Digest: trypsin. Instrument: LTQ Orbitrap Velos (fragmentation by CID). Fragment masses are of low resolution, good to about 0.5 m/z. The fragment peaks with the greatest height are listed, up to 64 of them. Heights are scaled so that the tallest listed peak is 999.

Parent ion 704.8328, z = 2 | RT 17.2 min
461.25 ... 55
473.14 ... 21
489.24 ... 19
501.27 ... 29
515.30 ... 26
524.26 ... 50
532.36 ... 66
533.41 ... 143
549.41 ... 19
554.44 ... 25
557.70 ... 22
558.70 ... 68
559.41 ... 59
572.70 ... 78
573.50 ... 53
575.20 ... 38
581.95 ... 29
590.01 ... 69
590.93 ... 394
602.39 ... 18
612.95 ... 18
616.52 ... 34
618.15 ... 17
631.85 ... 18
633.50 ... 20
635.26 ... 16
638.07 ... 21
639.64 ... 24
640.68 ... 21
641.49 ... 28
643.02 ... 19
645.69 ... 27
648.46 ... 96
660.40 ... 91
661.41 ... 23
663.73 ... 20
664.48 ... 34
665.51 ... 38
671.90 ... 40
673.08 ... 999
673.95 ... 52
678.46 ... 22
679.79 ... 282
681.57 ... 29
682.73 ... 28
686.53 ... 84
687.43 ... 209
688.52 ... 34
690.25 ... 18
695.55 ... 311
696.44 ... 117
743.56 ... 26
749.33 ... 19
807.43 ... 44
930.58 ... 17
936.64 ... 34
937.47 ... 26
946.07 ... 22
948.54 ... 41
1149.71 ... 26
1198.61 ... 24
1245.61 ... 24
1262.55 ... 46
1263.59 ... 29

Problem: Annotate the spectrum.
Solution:
* 461.25 = y4
* 473.14 = b4
* 515.30 = y5-NH3
* 532.36 = y5
* 533.41 = y9++
* 590.93 = y10++
* 648.46 = y11++
* 660.40 = y6
* 661.41 = y6 isotope
* 695.55 = precursor-H2O++
* 749.33 = b6
* 807.43 = y7
* 1245.61 = b11-NH3
* 1262.55 = b11
* 1263.59 = b11 isotope

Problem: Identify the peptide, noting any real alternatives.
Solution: LDDEEM[Oxidation]KASNIK
Confidence: 0.99

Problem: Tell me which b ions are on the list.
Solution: b4, b6 and b11.